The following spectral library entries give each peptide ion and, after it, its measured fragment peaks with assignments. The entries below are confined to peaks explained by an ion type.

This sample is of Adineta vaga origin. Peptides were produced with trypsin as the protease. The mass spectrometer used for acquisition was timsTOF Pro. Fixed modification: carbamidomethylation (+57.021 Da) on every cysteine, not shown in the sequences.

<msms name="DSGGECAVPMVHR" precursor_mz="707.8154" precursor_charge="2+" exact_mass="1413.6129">
<mz>244.093 299.099 312.175 331.145 485.243 588.177 606.180 606.786 622.317 639.341 677.224 738.413 776.294 809.454 1098.515</mz>
<rel>6 3 6 3 3 6 3 4 9 100 6 10 17 23 4</rel>
<label>"int(GGE)" "b4-H2O" "y2" "int(CAV)" "y8++" "b6-H2O" "b6" "y11++" "y5-NH3" "y5" "b7" "y6" "b8" "y7" "y9"</label>
</msms>
Estimated probability: 0.99

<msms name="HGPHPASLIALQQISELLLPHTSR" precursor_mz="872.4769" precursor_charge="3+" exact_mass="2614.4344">
<mz>524.307 597.312 710.398 797.418 823.481 910.490 936.562 981.526 1065.621 1094.605 1152.635 1153.646 1222.674 1265.726 1350.734 1463.808 1550.839 1661.878 1679.891 1792.971 1906.051 2019.148 2615.447</mz>
<rel>7 53 29 8 30 9 16 8 7 15 12 17 25 11 44 20 8 15 11 34 21 21 100</rel>
<label>"y9-H2O++" "y5" "y6" "b8" "y7" "b9" "y8" "b10" "y9" "b11" "y10" "y21-H2O++" "b12" "y11" "b13" "b14" "b15" "b16-H2O" "b16" "b17" "b18" "b19" "p"</label>
</msms>
Estimated probability: 0.90

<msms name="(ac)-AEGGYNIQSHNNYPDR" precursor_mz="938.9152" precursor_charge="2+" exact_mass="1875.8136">
<mz>357.141 387.199 520.205 747.332 778.350 915.409 1002.442 1130.499 1357.621 1520.697 1634.736 1763.778 1876.824</mz>
<rel>2 2 2 2 2 1 3 3 1 1 2 2 100</rel>
<label>"b4" "y3" "b5" "b7" "y6" "y7" "y8" "y9" "y11" "y12" "y14" "y15" "p"</label>
</msms>
Estimated probability: 0.99

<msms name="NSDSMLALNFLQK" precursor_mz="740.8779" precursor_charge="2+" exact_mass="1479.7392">
<mz>299.098 299.172 317.110 375.203 386.131 387.117 388.256 404.144 446.240 507.184 517.168 535.182 535.325 620.270 630.253 631.237 648.266 649.367 701.291 702.278 719.303 745.431 762.450 816.462 832.386 833.488 929.543 946.574 1077.612 1164.648 1279.673</mz>
<rel>3 6 4 6 15 6 7 17 5 4 16 9 13 6 7 9 9 33 4 12 7 3 60 3 9 100 5 69 26 21 19</rel>
<label>"b3-H2O" "int(ALN)" "b3" "int(LNF)" "b4-H2O" "b4-NH3" "y3" "b4" "int(ALNF)" "a5" "b5-H2O" "b5" "y4" "a6" "b6-H2O" "b6-NH3" "b6" "y5" "b7-H2O" "b7-NH3" "b7" "y6-NH3" "y6" "y7-NH3" "b8" "y7" "y8-NH3" "y8" "y9" "y10" "y11"</label>
</msms>
Estimated probability: 0.99